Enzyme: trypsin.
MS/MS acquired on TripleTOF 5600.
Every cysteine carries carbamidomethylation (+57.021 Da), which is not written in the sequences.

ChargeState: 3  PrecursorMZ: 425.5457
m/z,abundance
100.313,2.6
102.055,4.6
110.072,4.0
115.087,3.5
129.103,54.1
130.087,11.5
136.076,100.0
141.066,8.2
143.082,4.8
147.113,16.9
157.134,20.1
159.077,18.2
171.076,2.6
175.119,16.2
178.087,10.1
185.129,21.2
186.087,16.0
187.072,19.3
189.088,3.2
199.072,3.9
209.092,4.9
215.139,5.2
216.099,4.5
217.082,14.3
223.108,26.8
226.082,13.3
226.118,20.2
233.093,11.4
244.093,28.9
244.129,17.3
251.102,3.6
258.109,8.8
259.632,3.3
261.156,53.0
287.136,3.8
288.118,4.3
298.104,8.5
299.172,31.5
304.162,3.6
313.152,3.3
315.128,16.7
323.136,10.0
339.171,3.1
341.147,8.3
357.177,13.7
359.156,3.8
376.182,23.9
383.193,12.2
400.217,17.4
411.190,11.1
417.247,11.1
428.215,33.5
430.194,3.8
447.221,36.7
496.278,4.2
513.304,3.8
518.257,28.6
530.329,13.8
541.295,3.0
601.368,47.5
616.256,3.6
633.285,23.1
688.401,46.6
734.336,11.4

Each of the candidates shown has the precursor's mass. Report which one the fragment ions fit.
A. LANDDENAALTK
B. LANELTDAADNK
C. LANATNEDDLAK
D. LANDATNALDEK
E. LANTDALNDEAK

It is B, LANELTDAADNK.

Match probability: 99%
Explained peaks:
- E immonium, 102.055
- y1-H2O+, 129.103
- y1-NH3+, 130.087
- y1+, 147.113
- a2+, 157.134
- b2+, 185.129
- y2-NH3+, 244.129
- DAA internal, 258.109
- y5++, 259.632
- y2+, 261.156
- TDA internal, 288.118
- b3+, 299.172
- ANE internal, 315.128
- NEL internal, 357.177
- y3-NH3+, 359.156
- y3+, 376.182
- a4+, 400.217
- b4-NH3+, 411.190
- b4+, 428.215
- y4-NH3+, 430.194
- y4+, 447.221
- a5+, 513.304
- y5+, 518.257
- b5+, 541.295
- y6-NH3+, 616.256
- y6+, 633.285
- y7+, 734.336